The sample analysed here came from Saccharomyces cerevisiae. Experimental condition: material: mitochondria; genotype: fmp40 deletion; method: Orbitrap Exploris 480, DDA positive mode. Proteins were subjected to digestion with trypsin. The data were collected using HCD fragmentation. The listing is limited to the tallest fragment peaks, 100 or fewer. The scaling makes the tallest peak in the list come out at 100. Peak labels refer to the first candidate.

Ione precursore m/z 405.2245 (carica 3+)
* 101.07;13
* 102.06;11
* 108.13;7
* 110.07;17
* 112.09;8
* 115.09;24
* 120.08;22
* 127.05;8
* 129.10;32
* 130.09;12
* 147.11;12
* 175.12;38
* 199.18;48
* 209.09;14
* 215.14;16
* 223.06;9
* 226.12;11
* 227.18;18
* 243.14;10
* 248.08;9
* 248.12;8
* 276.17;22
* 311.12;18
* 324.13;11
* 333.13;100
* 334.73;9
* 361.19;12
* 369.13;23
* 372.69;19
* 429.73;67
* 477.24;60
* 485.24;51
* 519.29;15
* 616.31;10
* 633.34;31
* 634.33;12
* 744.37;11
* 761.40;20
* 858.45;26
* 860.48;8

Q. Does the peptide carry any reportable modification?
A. No, none.

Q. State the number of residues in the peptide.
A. 10 residues in total.

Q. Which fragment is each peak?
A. y1 (175.12); y2 (276.17); y4 (519.29); y5 (633.34); y6 (761.40); y7 (858.45); y7++ (429.73); b2 (227.18); y5-NH3 (616.31); y6-NH3 (744.37); y6-NH3++ (372.69); y8-H2O++ (485.24); a2 (199.18); internal LE-CO (215.14); internal PQ (226.12); internal LE (243.14); imm(Q) (101.07); imm(E) (102.06); imm(R-NH3) (112.09)

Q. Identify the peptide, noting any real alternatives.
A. {"LLEPQNDKTR": "secure, 99%"}

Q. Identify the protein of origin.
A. Small ribosomal subunit protein bS1m (MRP51, Q02950), residues 297 to 306.